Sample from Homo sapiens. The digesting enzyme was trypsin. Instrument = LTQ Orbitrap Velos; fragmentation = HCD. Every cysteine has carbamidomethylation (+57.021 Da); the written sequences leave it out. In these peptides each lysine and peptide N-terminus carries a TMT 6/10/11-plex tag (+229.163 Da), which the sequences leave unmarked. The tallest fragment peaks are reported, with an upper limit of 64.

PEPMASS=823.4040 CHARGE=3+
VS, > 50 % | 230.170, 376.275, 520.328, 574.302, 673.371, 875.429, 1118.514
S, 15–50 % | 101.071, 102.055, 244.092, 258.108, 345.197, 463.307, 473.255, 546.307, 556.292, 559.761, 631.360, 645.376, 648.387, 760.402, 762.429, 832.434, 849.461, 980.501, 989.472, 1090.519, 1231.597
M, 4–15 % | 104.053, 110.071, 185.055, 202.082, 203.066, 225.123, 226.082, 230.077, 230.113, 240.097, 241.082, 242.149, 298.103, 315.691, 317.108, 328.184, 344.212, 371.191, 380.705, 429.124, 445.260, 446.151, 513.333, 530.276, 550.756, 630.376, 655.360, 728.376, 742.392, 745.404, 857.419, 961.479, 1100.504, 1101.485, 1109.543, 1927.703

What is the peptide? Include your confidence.
- DQTVSDNELQEMSNQGSK (0.99)

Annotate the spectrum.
[(376.275, "y1"), (463.307, "y2"), (520.328, "y3"), (648.387, "y4"), (762.429, "y5"), (849.461, "y6"), (980.501, "y7"), (1109.543, "y8"), (345.197, "b1"), (473.255, "b2"), (574.302, "b3"), (673.371, "b4"), (760.402, "b5"), (875.429, "b6"), (989.472, "b7"), (1118.514, "b8"), (1231.597, "b9"), (630.376, "y4-H2O"), (631.360, "y4-NH3"), (315.691, "y4-H2O 2+"), (745.404, "y5-NH3"), (832.434, "y6-NH3"), (556.292, "b3-H2O"), (655.360, "b4-H2O"), (742.392, "b5-H2O"), (857.419, "b6-H2O"), (1100.504, "b8-H2O"), (1101.485, "b8-NH3"), (445.260, "a2"), (546.307, "a3"), (645.376, "a4"), (961.479, "a7"), (1090.519, "a8"), (185.055, "int(SD-H2O)"), (202.082, "int(SN)"), (203.066, "int(SD)"), (226.082, "int(NE-H2O)"), (230.077, "int(DN)"), (230.113, "int(QT)"), (240.097, "int(QE-H2O)"), (242.149, "int(LQ)"), (244.092, "int(NE)"), (258.108, "int(QE)"), (317.108, "int(SDN)"), (371.191, "int(ELQ)"), (446.151, "int(SDNE)"), (101.071, "immonium Q"), (102.055, "immonium E"), (104.053, "immonium M"), (230.170, "intact tag")]

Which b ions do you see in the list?
b1, b2, b3, b4, b5, b6, b7, b8 and b9.

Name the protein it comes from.
Clusterin (CLU, P10909), residues 23 to 40.